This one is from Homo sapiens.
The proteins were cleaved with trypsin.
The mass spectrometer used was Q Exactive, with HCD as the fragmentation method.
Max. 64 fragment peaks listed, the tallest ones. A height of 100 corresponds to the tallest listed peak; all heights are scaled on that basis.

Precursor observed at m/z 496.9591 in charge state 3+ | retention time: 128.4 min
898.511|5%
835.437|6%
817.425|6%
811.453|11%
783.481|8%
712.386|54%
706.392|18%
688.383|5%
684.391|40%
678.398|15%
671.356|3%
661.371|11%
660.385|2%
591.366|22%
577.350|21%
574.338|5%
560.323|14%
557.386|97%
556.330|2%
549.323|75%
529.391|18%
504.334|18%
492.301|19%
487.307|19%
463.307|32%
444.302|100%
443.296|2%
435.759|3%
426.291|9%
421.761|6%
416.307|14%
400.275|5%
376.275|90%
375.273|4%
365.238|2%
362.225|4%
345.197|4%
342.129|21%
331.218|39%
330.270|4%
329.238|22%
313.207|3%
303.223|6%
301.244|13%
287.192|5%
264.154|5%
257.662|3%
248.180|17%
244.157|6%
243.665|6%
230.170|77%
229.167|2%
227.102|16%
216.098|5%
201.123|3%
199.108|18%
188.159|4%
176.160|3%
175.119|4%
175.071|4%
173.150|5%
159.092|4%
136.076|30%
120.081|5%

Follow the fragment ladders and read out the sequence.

In neutral form, the 3+ precursor at m/z 496.9591 has a mass of 1487.855 Da.

Stepping through the y ions from the C-terminus, beginning from water plus a proton (19.018):
y1 376.275: +357.257 = K(+229.16)
y2 504.334: +128.059 = Q
y3 591.366: +87.032 = S
y4 706.392: +115.026 = D
y5 835.437: +129.045 = E
From the final y ion to the full peptide (MH+): 653.43 = a gap, left open

b ladder as read from the N-terminus, with a proton (1.007) as the base:
b1 331.218: +330.211 = T with the terminal +229.16
b2 444.302: +113.084 = L/I
b3 557.386: +113.084 = L/I
b5 783.481: +226.095 = possibly E + P
b6 898.511: +115.030 = D
Final b -> MH+ less water: 572.34 = a gap, left open

Across the two ladders, b 557.386 to the complement of y 835.437: 97.05 = P

[+229.1629]-TLLPEDSQK[+229.1629] is the matched peptide, and its calculated mass is 1487.860 Da. The steps do not tell L from I, so the letters chosen there are not shown by the ladders.

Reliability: 99%
Fragment assignments: [(376.28, "y(1)+"), (504.33, "y(2)+"), (591.37, "y(3)+"), (706.39, "y(4)+"), (835.44, "y(5)+"), (331.22, "b(1)+"), (444.30, "b(2)+"), (557.39, "b(3)+"), (783.48, "b(5)+"), (898.51, "b(6)+"), (487.31, "y(2)-NH3+"), (244.16, "y(2)-NH3++"), (574.34, "y(3)-NH3+"), (688.38, "y(4)-H2O+"), (817.43, "y(5)-H2O+"), (426.29, "b(2)-H2O+"), (303.22, "a(1)+"), (416.31, "a(2)+"), (529.39, "a(3)+"), (199.11, "PE-CO internal"), (216.10, "SQ internal"), (227.10, "PE internal"), (342.13, "PED internal"), (230.17, "tag ion")]